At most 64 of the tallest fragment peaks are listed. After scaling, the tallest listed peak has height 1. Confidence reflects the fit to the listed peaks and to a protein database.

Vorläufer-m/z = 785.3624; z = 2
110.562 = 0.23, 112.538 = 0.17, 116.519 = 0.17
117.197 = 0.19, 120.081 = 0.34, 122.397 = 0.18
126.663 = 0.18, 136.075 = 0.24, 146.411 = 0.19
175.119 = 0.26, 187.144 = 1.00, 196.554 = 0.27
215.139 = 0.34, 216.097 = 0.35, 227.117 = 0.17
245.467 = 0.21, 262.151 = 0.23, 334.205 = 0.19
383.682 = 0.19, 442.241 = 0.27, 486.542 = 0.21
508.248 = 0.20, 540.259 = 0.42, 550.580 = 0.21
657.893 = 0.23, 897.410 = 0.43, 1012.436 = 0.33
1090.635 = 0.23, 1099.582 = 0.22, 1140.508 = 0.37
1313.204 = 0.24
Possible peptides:
- TLSQQDLEDMFSR: 0.99
Elemental formula: C65H104N18O25S
Monoisotopic mass: 1568.7141 Da
Error: -2.4 ppm
Share of listed intensity explained: 48%
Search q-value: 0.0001
Source protein: ELAV-like protein (ELAVL1, A0A671TZX1)
Residues: 140-152
Order not shown by the fragments: T1-L2, S3-Q4, L7-D9, M10-F11
Peak assignments: 187.144 [a2+]; 897.410 [y7+]; 540.259 [y4+]; 1140.508 [y9+]; 216.097 [internal SQ]; 120.081 [imm F]; 215.139 [b2+]; 1012.436 [y8+]; 175.119 [y1+]; 262.151 [y2+]

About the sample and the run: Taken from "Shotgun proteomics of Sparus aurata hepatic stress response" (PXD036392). Sample species: Sparus aurata. Liver proteins extracted in urea/thiourea/CHAPS, cleaned up, SP3 digestion with Trypsin/LysC; 500 ng peptides on nanoLC (50 cm C18 EASY-Spray) coupled to Q Exactive, positive-mode DDA top-10 HCD, label-free. Sample conditions: material: liver; trial: net handling; time: 45 days. Proteolysis was carried out with trypsin. Acquisition instrument: Q Exactive.